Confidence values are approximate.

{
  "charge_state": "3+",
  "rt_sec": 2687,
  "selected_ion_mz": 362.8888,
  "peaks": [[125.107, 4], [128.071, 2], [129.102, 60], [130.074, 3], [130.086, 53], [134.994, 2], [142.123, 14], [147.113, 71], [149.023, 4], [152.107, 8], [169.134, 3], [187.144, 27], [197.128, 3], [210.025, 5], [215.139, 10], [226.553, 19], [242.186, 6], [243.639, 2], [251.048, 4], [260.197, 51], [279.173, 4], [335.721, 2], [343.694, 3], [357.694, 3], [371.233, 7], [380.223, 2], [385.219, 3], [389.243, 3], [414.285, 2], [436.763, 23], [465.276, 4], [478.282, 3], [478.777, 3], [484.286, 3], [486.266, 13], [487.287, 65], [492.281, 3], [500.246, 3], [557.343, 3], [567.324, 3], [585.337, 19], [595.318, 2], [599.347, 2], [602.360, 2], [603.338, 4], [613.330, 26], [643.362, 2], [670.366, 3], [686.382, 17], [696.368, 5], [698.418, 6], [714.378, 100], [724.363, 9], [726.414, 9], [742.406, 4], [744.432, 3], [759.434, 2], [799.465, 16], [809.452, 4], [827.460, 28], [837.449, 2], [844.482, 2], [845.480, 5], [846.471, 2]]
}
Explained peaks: 147.113 = y1; 260.197 = y2; 389.243 = y3; 603.338 = y5; 759.434 = y6; 380.223 = y6^2; 436.763 = y7^2; 487.287 = y8^2; 215.139 = b2; 599.347 = b5; 698.418 = b6; 827.460 = b7; 129.102 = y1-H2O; 130.086 = y1-NH3; 242.186 = y2-H2O; 371.233 = y3-H2O; 742.406 = y6-NH3; 478.282 = y8-H2O^2; 478.777 = y8-NH3^2; 197.128 = b2-H2O; 809.452 = b7-H2O; 187.144 = a2; 799.465 = a7; 385.219 = int(IRD); 484.286 = int(IRDV); 486.266 = int(TIRD); 500.246 = int(RDVE)
Candidate: LTIRDVELK
How sure: 99%
Modified residues: none; Molecular formula: C48H87N13O15; Theoretical neutral mass: 1085.6445 Da; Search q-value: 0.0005; Species: Fervidobacterium gondwanense; Observed mass: 1085.645 Da

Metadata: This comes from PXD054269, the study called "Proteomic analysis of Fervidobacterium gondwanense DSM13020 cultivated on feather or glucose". Material from Fervidobacterium gondwanense DSM 13020 was analysed. Sample details: strain: DSM 13020; genome: CP126501. The proteins had been digested by trypsin. Note that the instrument was Orbitrap Exploris 480.